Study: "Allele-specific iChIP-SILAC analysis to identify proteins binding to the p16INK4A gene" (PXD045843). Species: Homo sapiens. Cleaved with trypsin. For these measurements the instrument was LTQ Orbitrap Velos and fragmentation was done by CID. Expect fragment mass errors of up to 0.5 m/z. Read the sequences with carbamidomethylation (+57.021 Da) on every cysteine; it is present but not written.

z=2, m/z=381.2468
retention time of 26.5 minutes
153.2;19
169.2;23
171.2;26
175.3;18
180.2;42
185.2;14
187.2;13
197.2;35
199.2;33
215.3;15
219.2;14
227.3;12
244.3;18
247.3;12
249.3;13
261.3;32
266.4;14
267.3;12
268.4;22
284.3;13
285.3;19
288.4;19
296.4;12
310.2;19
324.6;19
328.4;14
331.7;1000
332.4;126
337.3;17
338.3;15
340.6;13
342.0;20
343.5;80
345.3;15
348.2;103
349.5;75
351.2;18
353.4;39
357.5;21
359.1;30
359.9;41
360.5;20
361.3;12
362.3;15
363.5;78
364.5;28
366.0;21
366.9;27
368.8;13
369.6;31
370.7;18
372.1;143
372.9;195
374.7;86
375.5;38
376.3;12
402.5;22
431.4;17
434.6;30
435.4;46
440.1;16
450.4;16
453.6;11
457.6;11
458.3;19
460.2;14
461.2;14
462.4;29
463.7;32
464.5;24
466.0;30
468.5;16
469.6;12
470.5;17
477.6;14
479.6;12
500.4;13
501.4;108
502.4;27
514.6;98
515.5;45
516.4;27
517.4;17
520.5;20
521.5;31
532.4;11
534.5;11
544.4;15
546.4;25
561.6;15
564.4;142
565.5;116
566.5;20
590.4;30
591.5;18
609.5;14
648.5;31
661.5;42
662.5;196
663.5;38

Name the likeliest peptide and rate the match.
{"VPADLLK(+6.02)": "very likely, 90%"}

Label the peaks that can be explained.
331.7 y6^2 | 662.5 y6 | 372.1 precursor-H2O^2 | 663.5 y6 M+1 | 197.2 b2 | 169.2 a2 | 268.4 b3

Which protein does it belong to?
Aspartyl/asparaginyl beta-hydroxylase (ASPH, Q12797), residues 414 to 420 (not unique: other genes encoding it, 1).